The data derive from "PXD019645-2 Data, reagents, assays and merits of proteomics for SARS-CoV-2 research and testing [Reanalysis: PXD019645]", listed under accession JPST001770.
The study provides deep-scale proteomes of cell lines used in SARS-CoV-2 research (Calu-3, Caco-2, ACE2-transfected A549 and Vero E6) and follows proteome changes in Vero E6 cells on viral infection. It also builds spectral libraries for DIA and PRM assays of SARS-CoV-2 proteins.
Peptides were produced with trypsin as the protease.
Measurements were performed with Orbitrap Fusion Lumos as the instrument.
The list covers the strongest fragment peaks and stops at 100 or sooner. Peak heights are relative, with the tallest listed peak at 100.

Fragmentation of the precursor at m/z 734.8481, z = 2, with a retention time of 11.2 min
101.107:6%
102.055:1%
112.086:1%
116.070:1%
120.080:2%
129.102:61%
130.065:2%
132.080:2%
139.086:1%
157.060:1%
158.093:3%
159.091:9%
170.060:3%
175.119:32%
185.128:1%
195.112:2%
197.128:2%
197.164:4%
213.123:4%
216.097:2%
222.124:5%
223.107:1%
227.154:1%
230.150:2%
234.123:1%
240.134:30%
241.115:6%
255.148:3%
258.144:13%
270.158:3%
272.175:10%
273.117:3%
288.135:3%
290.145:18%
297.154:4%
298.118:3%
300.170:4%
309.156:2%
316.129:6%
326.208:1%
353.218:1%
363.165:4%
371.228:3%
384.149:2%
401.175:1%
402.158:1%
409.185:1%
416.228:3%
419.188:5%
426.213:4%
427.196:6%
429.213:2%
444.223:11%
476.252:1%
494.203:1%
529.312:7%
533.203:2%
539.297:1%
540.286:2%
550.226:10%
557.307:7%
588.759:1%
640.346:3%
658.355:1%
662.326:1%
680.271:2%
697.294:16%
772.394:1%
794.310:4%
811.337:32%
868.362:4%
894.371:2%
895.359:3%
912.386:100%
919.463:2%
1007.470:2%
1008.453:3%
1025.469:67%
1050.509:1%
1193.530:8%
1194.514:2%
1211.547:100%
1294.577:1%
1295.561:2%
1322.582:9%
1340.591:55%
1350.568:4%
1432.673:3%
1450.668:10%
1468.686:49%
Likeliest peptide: KEWLTNFMEDR - 0.99
Modified residues: none | Cleavages seen: 10 of 10 | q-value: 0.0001
Annotated peaks:
mz,ion
101.107,a1
102.055,imm E
112.086,imm R-NH3
120.080,imm F
158.093,y1-NH3
159.091,imm W
175.119,y1
216.097,internal TN
230.150,a2
240.134,b2-H2O
241.115,b2-NH3
258.144,b2
272.175,internal WL-CO
273.117,y2-NH3
288.135,internal EW-CO
290.145,y2
298.118,internal EW-H2O
300.170,internal WL
316.129,internal EW
363.165,internal TNF
401.175,y3-H2O
402.158,y3-NH3
416.228,a3
419.188,y3
426.213,b3-H2O
427.196,b3-NH3
429.213,internal EWL
444.223,b3
476.252,internal LTNF
494.203,internal TNFM
529.312,a4
533.203,y4-NH3
539.297,b4-H2O
540.286,b4-NH3
550.226,y4
557.307,b4
640.346,b5-H2O
658.355,b5
680.271,y5-NH3
697.294,y5
772.394,b6
794.310,y6-NH3
811.337,y6
894.371,y7-H2O
895.359,y7-NH3
912.386,y7
919.463,b7
1025.469,y8
1050.509,b8
1193.530,y9-H2O
1194.514,y9-NH3
1211.547,y9
1294.577,b10
1322.582,y10-H2O
1340.591,y10
1468.686,precursor